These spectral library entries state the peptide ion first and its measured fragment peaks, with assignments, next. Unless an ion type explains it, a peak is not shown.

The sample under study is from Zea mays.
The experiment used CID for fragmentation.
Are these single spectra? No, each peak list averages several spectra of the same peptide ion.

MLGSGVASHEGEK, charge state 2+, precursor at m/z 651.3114
217.137(11) a2
245.127(5) b2
302.154(5) b3
428.199(5) b5-H2O
444.193(7) y4-H2O
491.721(6) y10-H2O 2+
500.736(4) y10 2+
520.237(5) y11-H2O 2+
520.730(6) y11-NH3 2+
529.242(18) y11 2+
576.780(5) y12-H2O 2+
585.783(14) y12 2+
599.273(18) y5
668.285(4) y6-H2O
686.299(38) y6
740.327(4) y7-NH3
757.334(79) y7
838.384(4) y8-H2O
856.403(21) y8
913.421(32) y9
969.422(8) b10
1000.461(8) y10
1039.455(7) y11-H2O
1040.466(12) y11-NH3
1057.475(100) y11
1155.525(4) b12
1170.573(16) y12
Conf.: 0.99

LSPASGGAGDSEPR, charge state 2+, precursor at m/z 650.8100
201.121(5) b2
203.063(4) int(DS)
272.171(7) y2
456.235(6) b5
493.219(4) y11-H2O 2+
541.742(4) y12-H2O 2+
550.747(100) y12 2+
594.266(11) y13 2+
603.258(9) y5
623.297(10) b8-H2O
731.327(10) y7
788.339(8) y8
845.358(17) y9
846.374(8) y9 13C
932.396(44) y10
1003.435(15) y11
1082.479(3) y12-H2O
1100.485(4) y12
Conf.: 0.99